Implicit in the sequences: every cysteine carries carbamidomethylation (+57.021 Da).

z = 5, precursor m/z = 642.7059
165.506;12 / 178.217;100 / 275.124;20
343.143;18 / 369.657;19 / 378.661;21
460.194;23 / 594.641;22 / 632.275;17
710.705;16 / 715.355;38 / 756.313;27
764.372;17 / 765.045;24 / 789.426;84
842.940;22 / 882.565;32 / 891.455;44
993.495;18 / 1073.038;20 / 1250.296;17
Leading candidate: HHHTDGAYFGTGFPHMLFMVHPEYRPK
How sure: fairly high, 90%
Mods: none
Formula: C149H205N41O36S2
Precursor error: +0.6 ppm
Bonds covered: 8 of 26
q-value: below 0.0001
Source protein: Casein kinase II subunit beta (CSNK2B, P67870)
Location: 151-177
Taxon: Homo sapiens
Order taken from the database: H3-G6, G10-T11, G12-F13, P14-H21, P22-K27
Peaks accounted for:
165.506;12 "?" / 178.217;100 "?" / 275.124;20 "b2"
343.143;18 "b6 2+" / 369.657;19 "b7-H2O 2+" / 378.661;21 "b7 2+"
460.194;23 "b8 2+" / 594.641;22 "y14 3+" / 632.275;17 "b12-H2O 2+"
710.705;16 "?" / 715.355;38 "y18 3+" / 756.313;27 "b7"
764.372;17 "y19 3+" / 765.045;24 "?" / 789.426;84 "y6"
842.940;22 "?" / 882.565;32 "?" / 891.455;44 "y14 2+"
993.495;18 "y16 2+" / 1073.038;20 "?" / 1250.296;17 "?"

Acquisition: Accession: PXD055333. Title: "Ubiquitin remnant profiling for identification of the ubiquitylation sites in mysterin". This sample is of Homo sapiens origin. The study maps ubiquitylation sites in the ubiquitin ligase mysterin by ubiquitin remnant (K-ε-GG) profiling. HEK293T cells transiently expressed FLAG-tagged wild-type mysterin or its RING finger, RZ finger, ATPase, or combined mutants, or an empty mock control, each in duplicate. Sample details: strain: HEK293T; material: cells; genotype: mysterin RING finger and ATPase mutant (H4014N/K2426A/K2775A) overexpression; extract: K-ε-GG ubiquitin remnant peptide enrichment. The enzyme used for digestion was trypsin. Instrument used: Orbitrap Fusion Lumos. Fragmentation used: HCD.